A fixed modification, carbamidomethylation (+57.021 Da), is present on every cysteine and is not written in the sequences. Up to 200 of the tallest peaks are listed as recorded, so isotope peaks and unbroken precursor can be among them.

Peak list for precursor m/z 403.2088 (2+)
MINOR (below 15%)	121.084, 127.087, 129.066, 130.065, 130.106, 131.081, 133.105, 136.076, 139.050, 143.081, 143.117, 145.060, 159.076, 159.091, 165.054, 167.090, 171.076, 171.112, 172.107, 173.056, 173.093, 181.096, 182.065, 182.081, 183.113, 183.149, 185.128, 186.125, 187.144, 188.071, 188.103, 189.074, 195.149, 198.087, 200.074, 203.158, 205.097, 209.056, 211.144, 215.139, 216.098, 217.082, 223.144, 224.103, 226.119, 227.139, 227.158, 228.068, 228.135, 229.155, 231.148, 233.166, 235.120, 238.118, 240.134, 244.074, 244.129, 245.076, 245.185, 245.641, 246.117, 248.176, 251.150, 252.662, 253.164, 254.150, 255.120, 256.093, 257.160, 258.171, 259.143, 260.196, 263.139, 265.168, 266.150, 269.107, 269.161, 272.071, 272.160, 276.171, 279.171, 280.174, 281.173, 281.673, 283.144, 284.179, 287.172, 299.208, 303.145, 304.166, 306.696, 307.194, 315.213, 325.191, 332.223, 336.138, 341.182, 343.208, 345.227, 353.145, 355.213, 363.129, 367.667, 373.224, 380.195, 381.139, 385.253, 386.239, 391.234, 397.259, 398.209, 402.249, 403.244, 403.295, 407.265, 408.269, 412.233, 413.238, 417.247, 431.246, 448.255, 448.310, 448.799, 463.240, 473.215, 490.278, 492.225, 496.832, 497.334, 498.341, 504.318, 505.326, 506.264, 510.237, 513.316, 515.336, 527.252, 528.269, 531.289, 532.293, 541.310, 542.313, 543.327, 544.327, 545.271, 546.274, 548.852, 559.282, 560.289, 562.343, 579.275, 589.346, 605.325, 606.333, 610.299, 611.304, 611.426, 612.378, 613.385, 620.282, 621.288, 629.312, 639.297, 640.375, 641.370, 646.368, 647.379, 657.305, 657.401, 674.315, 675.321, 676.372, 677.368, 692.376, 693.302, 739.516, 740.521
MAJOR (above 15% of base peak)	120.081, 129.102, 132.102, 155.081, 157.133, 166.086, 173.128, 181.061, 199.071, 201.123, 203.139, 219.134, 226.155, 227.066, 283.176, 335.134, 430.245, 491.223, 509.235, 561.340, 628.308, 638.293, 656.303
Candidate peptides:
- EDGPKFL [99%]
Elemental formula: C37H56N8O12
Monoisotopic mass: 804.4018 Da
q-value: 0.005
Neutral mass: 804.403 Da
Identified fragments:
120.081 F immonium
121.084 F immonium+i
132.102 y1
133.105 y1+i
217.082 a2
227.066 b2-H2O
228.068 b2-H2O+i
245.076 b2
252.662 y4^2
253.164 y4^2+i
255.120 b5-H2O^2
279.171 y2
280.174 y2+i
281.173 y5^2
281.673 y5^2+i
283.176 internal GPK
284.179 internal GPK+i
373.224 internal PKF
381.139 b4-H2O
407.265 y3
408.269 y3+i
430.245 internal GPKF
431.246 internal GPKF+i
504.318 y4
509.235 b5-H2O
510.237 b5-H2O+i
561.340 y5
562.343 y5+i
656.303 b6-H2O
657.305 b6-H2O+i
674.315 b6
675.321 b6+i
676.372 y6

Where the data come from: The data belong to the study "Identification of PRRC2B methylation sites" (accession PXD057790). The sample analysed here came from Homo sapiens. Conditions of this sample: strain: HEK 293T; extract: chymotrypsin digest. Peptides were produced with chymotrypsin as the protease. The fragmentation method was HCD, and the measurements were made on Q Exactive.